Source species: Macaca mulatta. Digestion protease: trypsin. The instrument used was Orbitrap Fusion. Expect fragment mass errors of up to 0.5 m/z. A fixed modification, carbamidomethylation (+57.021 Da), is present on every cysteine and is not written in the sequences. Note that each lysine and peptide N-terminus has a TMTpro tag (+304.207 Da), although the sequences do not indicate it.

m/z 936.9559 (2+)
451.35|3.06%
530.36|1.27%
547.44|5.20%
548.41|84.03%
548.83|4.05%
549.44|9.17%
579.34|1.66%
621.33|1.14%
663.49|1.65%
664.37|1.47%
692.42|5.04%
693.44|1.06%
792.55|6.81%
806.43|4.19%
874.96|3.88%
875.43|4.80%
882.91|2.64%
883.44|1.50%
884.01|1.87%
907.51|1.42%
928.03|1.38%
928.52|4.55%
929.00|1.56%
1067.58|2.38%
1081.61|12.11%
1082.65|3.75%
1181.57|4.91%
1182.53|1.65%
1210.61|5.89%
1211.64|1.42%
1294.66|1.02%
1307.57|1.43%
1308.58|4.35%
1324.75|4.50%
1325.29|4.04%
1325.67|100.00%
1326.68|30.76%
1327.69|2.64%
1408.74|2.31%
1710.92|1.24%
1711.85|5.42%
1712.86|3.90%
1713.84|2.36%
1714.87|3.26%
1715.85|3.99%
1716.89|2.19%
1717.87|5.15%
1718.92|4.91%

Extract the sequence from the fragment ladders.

Precursor m/z 936.9559 at 2+ works out to 1871.897 Da neutral mass.

y series (read from the C-terminus; start 19.018, water plus a proton):
y1 451.35: +432.33 = K(+304.21)
y2 548.41: +97.06 = P
y3 663.49: +115.08 = D
y4 792.55: +129.06 = E
y6 1067.58: +275.03 = a gap (could be C(+57.02) + D, or F + Q, or M(+15.99) + Q, in either order)
y7 1181.57: +113.99 = N
y9 1408.74: +227.17 = a gap (could be A + R, or L/I + N, or Q + V, in either order)
Whole peptide (MH+) minus the last y ion: 464.16 = C(+57.02) with the terminal +304.21

b series, N-terminal residue first, counted from a proton (1.007):
b2 579.34: +578.33 = a gap (could be C(+57.02) + N, or H + H, after taking off the terminal +304.21, in either order)
b3 692.42: +113.08 = L/I
b4 806.43: +114.01 = N
b6 1081.61: +275.18 = a gap (could be C(+57.02) + D, or F + Q, or M(+15.99) + Q, in either order)
b7 1210.61: +129.00 = E
b8 1325.67: +115.06 = D
What remains between the final b ion and the whole peptide (MH+, less water)? 529.22 = a gap (could be K(+304.21) + P, in either order)

Between the cleavages of b 579.34 and y 1408.74, by the precursor mass: 114.17 = N

These singly charged ions give only part of the sequence: CNLN{275.18}EDPK. Leu and Ile weigh the same, so both are written L.

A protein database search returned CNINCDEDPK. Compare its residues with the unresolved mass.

275.18 = C[+57.0215]D (calculated 275.058)
The whole peptide comes to 1871.900 Da, against 1871.897 measured.

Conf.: high
Peak labels: 451.35 = y1; 548.41 = y2; 663.49 = y3; 792.55 = y4; 1067.58 = y6; 1181.57 = y7; 1408.74 = y9; 579.34 = b2; 692.42 = b3; 806.43 = b4; 1081.61 = b6; 1210.61 = b7; 1325.67 = b8; 1307.57 = b8-18; 1308.58 = b8-17; 693.44 = b3 M+1; 1082.65 = b6 M+1; 1182.53 = y7 M+1; 1211.64 = b7 M+1; 1326.68 = b8 M+1